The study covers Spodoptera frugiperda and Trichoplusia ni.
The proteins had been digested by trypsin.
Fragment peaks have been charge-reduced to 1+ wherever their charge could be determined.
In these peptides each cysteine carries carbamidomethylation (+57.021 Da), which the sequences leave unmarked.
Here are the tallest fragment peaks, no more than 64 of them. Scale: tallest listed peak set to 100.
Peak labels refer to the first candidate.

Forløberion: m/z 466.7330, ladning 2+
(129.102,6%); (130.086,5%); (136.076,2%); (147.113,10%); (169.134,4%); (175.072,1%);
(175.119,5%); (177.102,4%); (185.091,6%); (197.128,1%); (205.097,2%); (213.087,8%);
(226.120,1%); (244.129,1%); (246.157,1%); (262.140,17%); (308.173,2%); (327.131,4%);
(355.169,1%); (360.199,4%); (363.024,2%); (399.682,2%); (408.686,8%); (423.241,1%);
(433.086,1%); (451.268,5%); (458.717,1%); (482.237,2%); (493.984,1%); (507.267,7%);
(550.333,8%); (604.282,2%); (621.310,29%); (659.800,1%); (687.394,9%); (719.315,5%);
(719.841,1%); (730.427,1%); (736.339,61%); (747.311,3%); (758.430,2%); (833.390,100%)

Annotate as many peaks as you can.
- 175.119: y1
- 246.157: y2
- 360.199: y3
- 507.267: y4
- 621.310: y5
- 736.339: y6
- 833.390: y7
- 197.128: b2
- 604.282: y5-NH3
- 719.315: y6-NH3
- 408.686: y7-NH3++
- 169.134: a2
- 185.091: internal PD-CO
- 213.087: internal PD
- 327.131: internal PDN

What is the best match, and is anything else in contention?
VPDNFNAR
Chance of being right: 0.99

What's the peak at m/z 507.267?
The ion observed at m/z 507.267 is y4. It represents the last 4 residues (FNAR), charge 1+.